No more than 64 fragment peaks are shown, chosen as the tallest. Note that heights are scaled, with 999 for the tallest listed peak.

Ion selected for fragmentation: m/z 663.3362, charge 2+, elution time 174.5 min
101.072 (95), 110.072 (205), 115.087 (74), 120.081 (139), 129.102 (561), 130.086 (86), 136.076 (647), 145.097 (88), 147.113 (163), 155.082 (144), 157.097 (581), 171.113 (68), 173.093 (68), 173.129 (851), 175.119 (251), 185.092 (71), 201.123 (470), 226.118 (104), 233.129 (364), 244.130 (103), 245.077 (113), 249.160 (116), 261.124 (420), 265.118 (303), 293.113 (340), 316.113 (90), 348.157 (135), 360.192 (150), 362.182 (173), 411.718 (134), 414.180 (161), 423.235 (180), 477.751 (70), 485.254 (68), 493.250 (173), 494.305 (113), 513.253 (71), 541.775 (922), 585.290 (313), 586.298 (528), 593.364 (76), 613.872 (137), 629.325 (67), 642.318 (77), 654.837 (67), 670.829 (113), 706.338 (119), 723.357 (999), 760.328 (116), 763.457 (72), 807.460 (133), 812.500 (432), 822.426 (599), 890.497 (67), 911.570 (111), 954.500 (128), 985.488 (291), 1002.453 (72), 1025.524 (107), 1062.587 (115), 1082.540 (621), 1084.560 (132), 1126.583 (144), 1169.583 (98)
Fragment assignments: 110.072 = imm(H); 120.081 = imm(F); 129.102 = a1; 136.076 = imm(Y); 157.097 = b1; 175.119 = y1; 185.092 = SP internal; 226.118 = b2-H2O; 233.129 = PY-CO internal; 244.130 = b2; 261.124 = PY internal; 265.118 = YT internal; 348.157 = SPY internal; 360.192 = PYV internal; 362.182 = y5++; 411.718 = y6++; 423.235 = y3; 493.250 = y7++; 541.775 = y8++; 585.290 = y9++; 586.298 = y4; 723.357 = y5; 822.426 = y6; 985.488 = y7; 1082.540 = y8; 1169.583 = y9
What it could be:
1. (carb)-LSPYVHYTFR	99%
Chemical formula: C63H88N16O16 | Monoisotopic mass: 1324.6564 Da | Mass error: +1.1 ppm | Intensity explained: 62% | Organism: Homo sapiens | Observed mass: 1324.658 Da | Residues the ladder does not order: T8-F9

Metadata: Organism: Homo sapiens. Experimental condition: material: cell line; strain: SNU119. The protein sample was treated with trypsin for digestion. Fragmented by HCD.